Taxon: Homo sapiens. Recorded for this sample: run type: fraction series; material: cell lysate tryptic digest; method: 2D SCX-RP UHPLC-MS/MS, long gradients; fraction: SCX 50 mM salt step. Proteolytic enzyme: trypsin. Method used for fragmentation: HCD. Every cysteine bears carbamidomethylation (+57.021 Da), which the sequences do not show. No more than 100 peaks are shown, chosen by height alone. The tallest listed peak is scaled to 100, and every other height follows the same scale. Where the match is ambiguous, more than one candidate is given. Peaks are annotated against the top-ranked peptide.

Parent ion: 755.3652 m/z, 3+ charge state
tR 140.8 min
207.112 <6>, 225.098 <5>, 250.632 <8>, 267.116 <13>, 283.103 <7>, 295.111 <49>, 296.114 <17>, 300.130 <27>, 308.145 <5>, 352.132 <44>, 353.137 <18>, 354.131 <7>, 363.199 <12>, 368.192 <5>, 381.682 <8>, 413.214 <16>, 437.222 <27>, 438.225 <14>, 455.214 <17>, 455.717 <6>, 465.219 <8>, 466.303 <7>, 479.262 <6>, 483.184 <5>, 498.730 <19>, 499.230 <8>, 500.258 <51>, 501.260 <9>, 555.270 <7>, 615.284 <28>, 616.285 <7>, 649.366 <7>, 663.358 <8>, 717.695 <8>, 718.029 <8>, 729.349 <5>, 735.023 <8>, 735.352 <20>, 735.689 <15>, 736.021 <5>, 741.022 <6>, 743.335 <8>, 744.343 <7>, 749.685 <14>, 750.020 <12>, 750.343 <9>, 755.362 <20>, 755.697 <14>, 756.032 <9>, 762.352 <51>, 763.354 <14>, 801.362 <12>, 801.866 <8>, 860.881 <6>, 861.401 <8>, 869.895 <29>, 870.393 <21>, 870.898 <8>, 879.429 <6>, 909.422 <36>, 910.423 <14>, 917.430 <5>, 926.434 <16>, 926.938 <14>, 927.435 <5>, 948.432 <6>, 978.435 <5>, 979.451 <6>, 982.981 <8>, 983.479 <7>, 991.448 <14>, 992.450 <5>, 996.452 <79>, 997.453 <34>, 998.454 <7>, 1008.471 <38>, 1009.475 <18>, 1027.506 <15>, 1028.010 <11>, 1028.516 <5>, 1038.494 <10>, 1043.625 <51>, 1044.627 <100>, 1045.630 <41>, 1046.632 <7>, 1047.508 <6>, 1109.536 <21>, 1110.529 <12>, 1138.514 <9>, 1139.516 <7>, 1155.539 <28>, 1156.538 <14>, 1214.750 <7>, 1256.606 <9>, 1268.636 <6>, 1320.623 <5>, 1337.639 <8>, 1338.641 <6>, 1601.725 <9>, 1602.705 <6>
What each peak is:
y3 +STR 363.199
y4 +H 500.258
y4++ 250.632
y5 +D 615.284
y5++ 308.145
y6 +F 762.352
y6++ 381.682
y7 +F 909.422
y7++ 455.214
y8 +S 996.452
y8++ 498.730
y9 +L 1109.536
y9++ 555.270
y10 +F 1256.606
y13 +SEE 1601.725
y13++ 801.362
y14++ +H 869.895
y15++ +L 926.434
y16++ +I 982.981
b2 +[Carbamyl]-QQ 300.130
b3 +I 413.214
b5 +LH 663.358
b7 +SE 879.429
b8 +E 1008.471
b9 +F 1155.539
b10 +L 1268.636
y8-H2O 978.435
y14-H2O++ 860.881
y15-H2O++ 917.430
y17-NH3++ 1038.494
b2-NH3 283.103
b8-NH3 991.448
b9-NH3 1138.514
b11-H2O 1337.639
precursor-NH3+++ 749.685
precursor+++ 755.362
internal HS 225.098
internal HSEE 483.184
y7++ iso1 455.717
y8++ iso1 499.230
y4 iso1 501.260
y5 iso1 616.285
precursor-NH3+++ iso1 750.020
precursor+++ iso1 755.697
precursor+++ iso2 756.032
y6 iso1 763.354
y13++ iso1 801.866
y14++ iso1 870.393
y14++ iso2 870.898
y7 iso1 910.423
y15++ iso1 926.938
y15++ iso2 927.435
y16++ iso1 983.479
b8-NH3 iso1 992.450
y8 iso1 997.453
y8 iso2 998.454
b8 iso1 1009.475
b9-NH3 iso1 1139.516
b9 iso1 1156.538
b11-H2O iso1 1338.641
Possible identities:
  [Carbamyl]-QQILHSEEFLSFFDHSTR (0.99)
Precursor error: +3.5 ppm; Backbone bonds with an ion: 13 of 17; Source protein: Cytoplasmic dynein 1 intermediate chain 2 (DYNC1I2, Q13409); Residues: 214-231; Measured neutral mass: 2263.074 Da; Order taken from the database: Q1-Q2, S6-E7, S16-R18